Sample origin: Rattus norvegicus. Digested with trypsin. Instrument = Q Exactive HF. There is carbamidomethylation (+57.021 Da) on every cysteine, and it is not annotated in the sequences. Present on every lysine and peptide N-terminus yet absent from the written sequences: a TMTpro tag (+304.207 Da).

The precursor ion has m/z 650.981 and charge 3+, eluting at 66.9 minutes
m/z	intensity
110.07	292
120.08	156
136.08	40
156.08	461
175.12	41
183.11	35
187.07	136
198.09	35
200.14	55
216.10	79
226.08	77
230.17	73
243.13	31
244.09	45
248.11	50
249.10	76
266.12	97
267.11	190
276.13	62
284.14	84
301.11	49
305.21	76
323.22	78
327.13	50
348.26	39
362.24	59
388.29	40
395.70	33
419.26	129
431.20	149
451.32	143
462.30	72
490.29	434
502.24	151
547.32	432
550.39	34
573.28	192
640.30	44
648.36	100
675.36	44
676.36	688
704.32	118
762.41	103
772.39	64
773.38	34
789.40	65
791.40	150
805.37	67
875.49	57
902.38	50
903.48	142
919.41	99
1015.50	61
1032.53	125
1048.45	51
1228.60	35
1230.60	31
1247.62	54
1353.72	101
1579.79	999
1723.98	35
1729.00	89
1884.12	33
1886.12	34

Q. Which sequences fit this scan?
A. GGAGENLENTMAAFQH, 0.99

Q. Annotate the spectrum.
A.
110.07	imm H
120.08	imm F
156.08	y1
187.07	int. GE
198.09	int. NT-H2O
216.10	int. NT
226.08	int. EN-H2O
243.13	int. LE
244.09	int. EN
266.12	y2-H2O
267.11	y2-NH3
276.13	int. FQ
284.14	y2
301.11	int. GEN
305.21	intact tag
362.24	b1
419.26	b2
431.20	y3
462.30	a3
490.29	b3
502.24	y4
547.32	b4
573.28	y5
648.36	a5
676.36	b5
704.32	y6
772.39	b6-H2O
773.38	b6-NH3
805.37	y7
875.49	a7
902.38	y8-NH3
903.48	b7
919.41	y8
1015.50	b8-NH3
1032.53	b8
1048.45	y9
1230.60	b10-NH3
1247.62	b10

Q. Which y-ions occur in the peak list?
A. y1, y2, y3, y4, y5, y6, y7, y8 and y9.

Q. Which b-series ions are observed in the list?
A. b1, b2, b3, b4, b5, b7, b8 and b10.